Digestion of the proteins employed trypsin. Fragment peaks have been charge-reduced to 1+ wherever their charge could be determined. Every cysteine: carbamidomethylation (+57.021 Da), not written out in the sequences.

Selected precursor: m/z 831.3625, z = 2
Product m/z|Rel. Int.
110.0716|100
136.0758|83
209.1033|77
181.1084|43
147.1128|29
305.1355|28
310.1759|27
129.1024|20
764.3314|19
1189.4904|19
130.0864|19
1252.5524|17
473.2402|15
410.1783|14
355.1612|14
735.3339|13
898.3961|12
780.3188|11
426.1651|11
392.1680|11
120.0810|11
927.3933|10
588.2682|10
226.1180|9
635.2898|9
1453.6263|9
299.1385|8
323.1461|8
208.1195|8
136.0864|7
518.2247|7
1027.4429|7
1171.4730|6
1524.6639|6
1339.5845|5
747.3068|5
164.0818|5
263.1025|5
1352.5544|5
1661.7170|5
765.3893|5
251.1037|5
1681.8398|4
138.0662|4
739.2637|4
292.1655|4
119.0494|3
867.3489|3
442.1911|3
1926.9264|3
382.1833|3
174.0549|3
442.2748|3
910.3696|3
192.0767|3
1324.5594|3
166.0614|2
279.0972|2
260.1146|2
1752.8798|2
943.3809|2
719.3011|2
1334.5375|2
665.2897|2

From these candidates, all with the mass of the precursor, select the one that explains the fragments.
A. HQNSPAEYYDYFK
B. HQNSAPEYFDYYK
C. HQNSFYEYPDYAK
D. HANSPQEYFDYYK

D.

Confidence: almost certain, 99%
Annotation: 110.0716 = imm. H | 120.0810 = imm. F | 129.1024 = y1-H2O | 130.0864 = y1-NH3 | 136.0758 = imm. Y | 147.1128 = y1 | 181.1084 = a2 | 209.1033 = b2 | 226.1180 = internal PQ | 251.1037 = internal DY-CO | 263.1025 = internal FD | 279.0972 = internal DY | 292.1655 = y2-H2O | 305.1355 = b3-H2O | 310.1759 = y2 | 323.1461 = b3 | 355.1612 = internal PQE | 382.1833 = a4 | 392.1680 = b4-H2O | 410.1783 = b4 | 426.1651 = internal YFD | 442.1911 = internal SPQE | 473.2402 = y3 | 518.2247 = internal PQEY | 588.2682 = y4 | 635.2898 = b6 | 665.2897 = internal PQEYF | 735.3339 = y5 | 747.3068 = b7-NH3 | 764.3314 = b7 | 780.3188 = internal PQEYFD | 898.3961 = y6 | 910.3696 = b8-NH3 | 927.3933 = b8 | 1027.4429 = y7 | 1171.4730 = b10-H2O | 1189.4904 = b10 | 1252.5524 = y9 | 1324.5594 = a11 | 1334.5375 = b11-H2O | 1339.5845 = y10 | 1352.5544 = b11 | 1453.6263 = y11 | 1524.6639 = y12 | 1661.7170 = prec